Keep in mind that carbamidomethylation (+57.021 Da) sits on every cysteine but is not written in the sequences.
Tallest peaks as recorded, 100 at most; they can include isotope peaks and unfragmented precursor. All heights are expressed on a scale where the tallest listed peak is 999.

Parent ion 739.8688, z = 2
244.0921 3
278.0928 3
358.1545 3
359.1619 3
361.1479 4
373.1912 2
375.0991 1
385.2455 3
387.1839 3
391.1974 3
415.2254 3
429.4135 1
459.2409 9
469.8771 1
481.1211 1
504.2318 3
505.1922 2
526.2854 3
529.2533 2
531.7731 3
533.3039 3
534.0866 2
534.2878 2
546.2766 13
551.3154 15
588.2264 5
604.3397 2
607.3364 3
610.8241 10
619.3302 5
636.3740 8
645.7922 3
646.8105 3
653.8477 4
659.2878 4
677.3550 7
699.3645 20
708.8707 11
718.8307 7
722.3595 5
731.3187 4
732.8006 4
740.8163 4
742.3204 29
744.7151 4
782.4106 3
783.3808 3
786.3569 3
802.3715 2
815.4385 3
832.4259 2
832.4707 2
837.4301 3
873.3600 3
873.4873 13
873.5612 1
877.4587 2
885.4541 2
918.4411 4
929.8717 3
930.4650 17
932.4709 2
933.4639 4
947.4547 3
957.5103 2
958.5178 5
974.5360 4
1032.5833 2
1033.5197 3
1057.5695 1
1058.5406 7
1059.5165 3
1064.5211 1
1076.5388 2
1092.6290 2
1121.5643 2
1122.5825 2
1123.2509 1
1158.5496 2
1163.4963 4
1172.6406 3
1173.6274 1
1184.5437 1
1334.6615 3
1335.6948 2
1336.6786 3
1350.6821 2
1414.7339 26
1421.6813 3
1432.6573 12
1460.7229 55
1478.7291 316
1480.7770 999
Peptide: EEVM(+15.99)TK(+86.04)LSHFR (confidence 0.40) / none of these (confidence 0.60)
Measured neutral mass: 1477.723 Da
Peak assignments:
459.2409: y3
546.2766: y4
873.4873: y6
974.5360: y7
1121.5643: y8
610.8241: y9 2+
358.1545: b3
505.1922: b4
933.4639: b7
529.2533: y4-NH3
957.5103: y7-NH3
588.2264: b5-H2O
802.3715: b6-H2O
1478.7291: precursor

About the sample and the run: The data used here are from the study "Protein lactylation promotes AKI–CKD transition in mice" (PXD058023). Biological source: Mus musculus. Sample details: material: kidney. Protease for the digest: trypsin. Instrument of acquisition: timsTOF Pro. Multiply charged fragments may be listed at their singly charged m/z, since the data were charge-deconvoluted.